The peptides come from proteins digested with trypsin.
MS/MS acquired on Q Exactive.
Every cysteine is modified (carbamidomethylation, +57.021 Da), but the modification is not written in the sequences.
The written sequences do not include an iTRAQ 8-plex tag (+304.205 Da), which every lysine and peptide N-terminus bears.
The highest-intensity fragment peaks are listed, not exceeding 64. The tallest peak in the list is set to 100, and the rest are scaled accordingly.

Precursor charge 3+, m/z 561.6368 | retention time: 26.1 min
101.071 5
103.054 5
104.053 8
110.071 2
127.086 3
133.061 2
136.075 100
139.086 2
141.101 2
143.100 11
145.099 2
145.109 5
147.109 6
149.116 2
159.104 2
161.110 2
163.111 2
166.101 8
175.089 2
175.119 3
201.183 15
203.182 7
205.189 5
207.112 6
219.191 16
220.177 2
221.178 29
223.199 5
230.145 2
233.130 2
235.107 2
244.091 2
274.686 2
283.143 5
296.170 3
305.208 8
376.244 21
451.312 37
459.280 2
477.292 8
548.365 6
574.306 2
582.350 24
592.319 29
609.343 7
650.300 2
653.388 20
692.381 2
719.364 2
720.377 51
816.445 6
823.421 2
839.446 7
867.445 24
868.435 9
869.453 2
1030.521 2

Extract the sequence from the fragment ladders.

For the precursor at m/z 561.6368 in charge state 3+, the neutral mass is 1681.889 Da.

y ions: C-terminus first, starting mass water plus a proton (19.018):
y1 451.312: +432.294 = K(+304.21)
y2 582.350: +131.038 = M
y3 653.388: +71.038 = A
y4 816.445: +163.057 = Y
Intact peptide (MH+) less the final y ion: 866.45 = unidentified residues

From a start of one proton (1.007), the b ions read from the N-terminal end:
b1 376.244: +375.237 = A with the terminal +304.21
b2 477.292: +101.048 = T
b3 592.319: +115.027 = D
b4 720.377: +128.058 = Q
b5 867.445: +147.068 = F
b6 1030.521: +163.076 = Y
End of the b ladder to MH+ - H2O: 634.36 = unidentified residues

matched_peptide = ATDQFYAMK; calculated_mass = 1681.896 Da.

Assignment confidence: confident
Fragment assignments:
136.075 → imm. Y
720.377 → b4
451.312 → y1
592.319 → b3
867.445 → b5
582.350 → y2
376.244 → b1
653.388 → y3
305.208 → intact tag
104.053 → imm. M
477.292 → b2
839.446 → a5
207.112 → YA-28 internal
816.445 → y4
101.071 → imm. Q
459.280 → b2-18
692.381 → a4
574.306 → b3-18
1030.521 → b6
244.091 → DQ internal
235.107 → YA internal